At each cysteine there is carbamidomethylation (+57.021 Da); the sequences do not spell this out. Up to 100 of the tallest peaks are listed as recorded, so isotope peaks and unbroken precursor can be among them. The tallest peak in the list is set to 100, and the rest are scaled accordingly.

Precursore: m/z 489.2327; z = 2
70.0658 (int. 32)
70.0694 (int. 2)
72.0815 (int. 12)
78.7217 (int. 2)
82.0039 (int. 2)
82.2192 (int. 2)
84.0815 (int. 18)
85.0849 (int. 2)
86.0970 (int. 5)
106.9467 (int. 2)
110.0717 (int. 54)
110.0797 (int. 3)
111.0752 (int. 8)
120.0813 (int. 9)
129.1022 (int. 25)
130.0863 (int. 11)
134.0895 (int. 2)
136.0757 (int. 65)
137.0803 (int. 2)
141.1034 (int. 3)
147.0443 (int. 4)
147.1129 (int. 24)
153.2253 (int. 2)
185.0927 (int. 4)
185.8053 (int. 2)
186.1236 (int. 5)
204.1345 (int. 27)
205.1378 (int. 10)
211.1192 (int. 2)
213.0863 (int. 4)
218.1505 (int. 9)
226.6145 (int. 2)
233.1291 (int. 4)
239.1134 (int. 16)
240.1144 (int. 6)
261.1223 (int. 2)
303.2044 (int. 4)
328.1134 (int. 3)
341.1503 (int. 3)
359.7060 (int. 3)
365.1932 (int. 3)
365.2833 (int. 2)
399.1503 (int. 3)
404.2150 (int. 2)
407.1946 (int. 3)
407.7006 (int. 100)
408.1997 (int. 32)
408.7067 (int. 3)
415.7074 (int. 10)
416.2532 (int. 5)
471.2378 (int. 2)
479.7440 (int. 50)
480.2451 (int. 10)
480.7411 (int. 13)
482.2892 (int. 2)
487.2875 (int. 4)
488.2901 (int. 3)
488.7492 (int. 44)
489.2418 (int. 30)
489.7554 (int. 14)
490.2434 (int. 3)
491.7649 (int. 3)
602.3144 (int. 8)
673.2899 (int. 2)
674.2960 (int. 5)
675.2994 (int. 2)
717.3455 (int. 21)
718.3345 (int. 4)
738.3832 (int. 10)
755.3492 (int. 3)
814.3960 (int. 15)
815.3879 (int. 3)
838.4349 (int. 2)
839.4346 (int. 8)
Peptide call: YPDDAPTAK
Estimated confidence: firm, 99%
Also possible: nothing close
Calculated mass: 976.4502 Da
Mass error: +0.7 ppm
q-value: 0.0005
Protein match: UBC core domain-containing protein (PSYICH_LOCUS12463, A0A9P0D8U9)
Residues: 74-82
Precursor neutral mass: 976.451 Da
Residues the ladder does not order: P6-T7
Interpreted peaks:
- imm P, 70.0658
- imm K-NH3, 84.0815
- imm K-NH3 isotope, 85.0849
- y1-H2O, 129.1022
- y1-NH3, 130.0863
- imm Y, 136.0757
- imm Y isotope, 137.0803
- y1, 147.1129
- internal PD-CO, 185.0927
- internal PD, 213.0863
- y2, 218.1505
- a2, 233.1291
- b2, 261.1223
- internal PDD, 328.1134
- internal PDDA, 399.1503
- y8++, 407.7006
- y8++ isotope, 408.1997
- y4, 416.2532
- y5, 487.2875
- y6, 602.3144
- y7, 717.3455
- y8, 814.3960

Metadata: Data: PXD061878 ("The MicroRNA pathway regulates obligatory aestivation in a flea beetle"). The sample comes from Psylliodes chrysocephalus. Conditions of this sample: material: whole body, adult females (pool of 4). Digestion enzyme: trypsin. Instrument = Q Exactive; fragmentation = HCD.